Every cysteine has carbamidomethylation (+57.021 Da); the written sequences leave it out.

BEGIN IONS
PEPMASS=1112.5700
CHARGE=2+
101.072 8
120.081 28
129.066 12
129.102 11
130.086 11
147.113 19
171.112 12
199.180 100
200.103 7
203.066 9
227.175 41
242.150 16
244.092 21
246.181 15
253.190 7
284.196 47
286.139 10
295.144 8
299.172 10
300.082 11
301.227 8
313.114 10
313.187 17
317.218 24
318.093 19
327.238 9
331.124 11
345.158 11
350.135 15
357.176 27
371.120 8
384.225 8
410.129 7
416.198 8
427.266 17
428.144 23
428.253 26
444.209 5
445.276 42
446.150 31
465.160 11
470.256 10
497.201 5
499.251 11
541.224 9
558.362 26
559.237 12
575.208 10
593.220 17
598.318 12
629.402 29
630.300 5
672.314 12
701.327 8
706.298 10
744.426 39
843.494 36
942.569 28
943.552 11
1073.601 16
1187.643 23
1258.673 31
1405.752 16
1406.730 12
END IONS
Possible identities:
* IIGADSDFFANMVVDAIQAVK - 0.99
PTMs: none | Mass error: +0.4 ppm | Backbone bonds with an ion: 17 of 20 | Organism: Neurospora crassa | Observed mass: 2223.125 Da | Residues whose order the peaks leave open: A4-D5, S6-D7
Identified fragments:
ion	m/z
immonium Q	101.072
immonium F	120.081
int GA	129.066
y1-H2O	129.102
y1-NH3	130.086
y1	147.113
int IG	171.112
a2	199.180
int QA	200.103
int DS	203.066
b2	227.175
int IQ	242.150
int GAD	244.092
y2	246.181
b3	284.196
int VDA	286.139
int FF	295.144
int QAV	299.172
int DSD-H2O	300.082
int AIQ	313.187
y3	317.218
int DSD	318.093
int GADS	331.124
int NMV	345.158
int SDF	350.135
int IGAD	357.176
int AIQA	384.225
int ANMV	416.198
y4-H2O	427.266
y4-NH3	428.253
y4	445.276
int DSDF	465.160
b5	470.256
int SDFF	497.201
y5	558.362
y6	629.402
b7	672.314
y7	744.426
y8	843.494
y9	942.569
y10	1073.601
y11	1187.643
y12	1258.673
y13	1405.752

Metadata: Organism(s): Neurospora crassa. Conditions of this sample: strain: FGSC 2489; genotype: wild type; medium: Vogel's salts, pre-grown on 2% sucrose; treatment: glucomannodextrins; dose: 2 mM; time: 2 minute. Digestion protease: trypsin. Acquisition instrument: Q Exactive.